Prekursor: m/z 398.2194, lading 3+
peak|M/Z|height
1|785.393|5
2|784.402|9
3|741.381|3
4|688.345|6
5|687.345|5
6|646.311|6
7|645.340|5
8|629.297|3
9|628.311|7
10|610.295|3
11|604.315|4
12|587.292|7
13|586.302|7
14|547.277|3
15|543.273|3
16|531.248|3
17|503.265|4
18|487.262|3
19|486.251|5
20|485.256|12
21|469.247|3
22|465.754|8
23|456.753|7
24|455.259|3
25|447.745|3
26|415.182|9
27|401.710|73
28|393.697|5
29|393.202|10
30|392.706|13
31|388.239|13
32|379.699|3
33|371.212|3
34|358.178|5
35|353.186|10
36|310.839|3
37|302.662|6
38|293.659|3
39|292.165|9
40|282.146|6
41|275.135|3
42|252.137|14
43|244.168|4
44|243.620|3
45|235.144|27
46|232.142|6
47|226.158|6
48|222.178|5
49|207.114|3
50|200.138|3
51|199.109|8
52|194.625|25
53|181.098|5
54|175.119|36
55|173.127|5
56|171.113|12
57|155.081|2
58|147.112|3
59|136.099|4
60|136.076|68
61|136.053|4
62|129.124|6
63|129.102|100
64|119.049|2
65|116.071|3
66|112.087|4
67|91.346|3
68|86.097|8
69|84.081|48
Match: VYKPTTN[Deamidated]GRR
Confidence in the match: confident
PTMs: deamidation on N7; Formula: C51H85N17O16; Error: +0.3 ppm; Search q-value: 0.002; Measured neutral mass: 1191.636 Da; Stretches of unproven order: V1-Y2, G8-R9
Explained peaks: 84.081 immonium K-17, 112.087 immonium R-17, 136.076 immonium Y, 171.113 internal PT-28, 175.119 y1, 181.098 internal PT-18, 194.625 y3^2+, 199.109 internal PT, 235.144 a2, 243.620 y4-17^2+, 252.137 y4^2+, 292.165 internal YK, 293.659 y5-18^2+, 302.662 y5^2+, 310.839 y8^3+, 353.186 y6^2+, 371.212 y3-17, 388.239 y3, 392.706 y7-18^2+, 393.202 y7-17^2+, 401.710 y7^2+, 415.182 internal PTTN[Deamidated], 456.753 y8-18^2+, 465.754 y8^2+, 485.256 y4-18, 503.265 y4, 586.302 y5-18, 587.292 y5-17, 604.315 y5, 687.345 y6-18, 688.345 y6-17, 784.402 y7-18, 785.393 y7-17

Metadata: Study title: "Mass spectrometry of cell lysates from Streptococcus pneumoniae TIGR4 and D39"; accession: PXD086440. The study's record names Streptococcus pneumoniae TIGR4 and Streptococcus pneumoniae D39. The proteins had been digested by trypsin. Instrument: Q Exactive HF; fragmentation: HCD.